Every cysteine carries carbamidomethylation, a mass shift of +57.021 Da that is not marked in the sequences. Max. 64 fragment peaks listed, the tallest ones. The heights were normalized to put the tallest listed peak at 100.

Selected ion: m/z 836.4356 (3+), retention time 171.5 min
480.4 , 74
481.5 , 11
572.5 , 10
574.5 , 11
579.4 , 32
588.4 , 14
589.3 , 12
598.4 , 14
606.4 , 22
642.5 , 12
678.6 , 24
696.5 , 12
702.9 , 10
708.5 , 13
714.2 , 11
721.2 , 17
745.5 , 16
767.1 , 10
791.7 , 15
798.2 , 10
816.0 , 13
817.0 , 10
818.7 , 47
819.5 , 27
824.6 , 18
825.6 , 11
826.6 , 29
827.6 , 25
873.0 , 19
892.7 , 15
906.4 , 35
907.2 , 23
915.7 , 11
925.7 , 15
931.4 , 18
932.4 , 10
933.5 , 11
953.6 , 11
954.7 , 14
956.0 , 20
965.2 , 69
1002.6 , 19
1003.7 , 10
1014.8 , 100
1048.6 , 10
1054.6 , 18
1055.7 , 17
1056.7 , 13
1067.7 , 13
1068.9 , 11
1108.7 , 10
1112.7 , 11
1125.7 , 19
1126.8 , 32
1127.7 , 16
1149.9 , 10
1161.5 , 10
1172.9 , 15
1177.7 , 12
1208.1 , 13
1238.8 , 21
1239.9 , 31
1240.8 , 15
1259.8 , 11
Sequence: DCGDLALWAGLSVGAETIVVPEVK[Label:13C(6)15N(2)] (0.90)
Modifications: a heavy SILAC label on K24
Elemental formula: C105[13C]6H179N25[15N]2O36S
Theoretical neutral mass: 2506.2869 Da
Precursor error: -0.8 ppm
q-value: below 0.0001
Source protein: ATP-dependent 6-phosphofructokinase (pfkA, A6QHN3)
Residues whose order the peaks leave open: D1-L7, G10-V13, A15-E16, P21-K24
What each peak is: 480.4 y_4, 579.4 y_5, 678.6 y_6, 791.7 y_7, 892.7 y_8, 1149.9 y_11, 745.5 b_7, 931.4 b_8, 1002.6 b_9, 708.5 b_14(2+), 915.7 b_18(2+), 965.2 b_19(2+), 1014.8 b_20(2+), 906.4 b_18-18(2+), 481.5 y_4 13C, 932.4 b_8 13C, 1003.7 b_9 13C

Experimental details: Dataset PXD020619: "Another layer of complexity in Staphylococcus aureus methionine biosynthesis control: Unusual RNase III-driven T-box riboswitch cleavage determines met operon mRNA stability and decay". Sample origin: Staphylococcus aureus subsp. aureus str. Newman. Proteolysis: trypsin. Acquired with CID fragmentation. MS2 resolution: low (0.5 m/z tolerance).